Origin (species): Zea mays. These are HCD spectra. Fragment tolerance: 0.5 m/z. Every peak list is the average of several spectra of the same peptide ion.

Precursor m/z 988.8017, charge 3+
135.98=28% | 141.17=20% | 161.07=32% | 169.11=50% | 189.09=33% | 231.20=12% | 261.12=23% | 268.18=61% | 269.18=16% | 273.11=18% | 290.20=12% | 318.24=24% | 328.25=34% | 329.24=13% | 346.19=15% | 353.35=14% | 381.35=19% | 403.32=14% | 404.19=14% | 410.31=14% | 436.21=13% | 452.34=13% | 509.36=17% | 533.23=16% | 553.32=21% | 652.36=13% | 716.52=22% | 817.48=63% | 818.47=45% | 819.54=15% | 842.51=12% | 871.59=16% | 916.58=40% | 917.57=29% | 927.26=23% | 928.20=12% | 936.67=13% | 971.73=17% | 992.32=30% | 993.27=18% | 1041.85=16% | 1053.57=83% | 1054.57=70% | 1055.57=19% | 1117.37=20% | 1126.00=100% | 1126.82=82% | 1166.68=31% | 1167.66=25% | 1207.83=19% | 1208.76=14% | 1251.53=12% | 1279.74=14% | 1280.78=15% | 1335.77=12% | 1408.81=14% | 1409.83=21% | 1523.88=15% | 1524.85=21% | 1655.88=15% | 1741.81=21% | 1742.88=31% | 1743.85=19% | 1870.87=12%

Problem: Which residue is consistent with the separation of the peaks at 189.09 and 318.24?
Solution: Here the gap is 129.15, a match for glutamate (E) with its residue mass of 129.04.

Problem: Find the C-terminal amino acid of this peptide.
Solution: Arginine (R).

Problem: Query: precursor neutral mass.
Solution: Multiplying (m/z − 1.00728) by 3 gives a neutral mass of 2963.383 Da.

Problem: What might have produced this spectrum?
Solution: GMEFSYPAVIQSMDELIHVTYTYNR (99%)

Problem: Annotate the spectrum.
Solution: 161.07 a(2), 189.09 b(2), 290.20 a(3), 318.24 b(3), 452.34 y(3), 553.32 y(4), 716.52 y(5), 817.48 y(6), 871.59 y(14)(2+), 916.58 y(7), 917.57 y(7) iso1, 992.32 y(16)(2+), 1041.85 y(17)(2+), 1053.57 y(8), 1054.57 y(8) iso1, 1126.00 y(19)(2+), 1166.68 y(9), 1167.66 y(9) iso1, 1279.74 y(10), 1408.81 y(11), 1523.88 y(12), 1741.81 y(14)

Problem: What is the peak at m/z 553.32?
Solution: At m/z 553.32: y(4), corresponding to the last 4 residues (TYNR), charge 1+.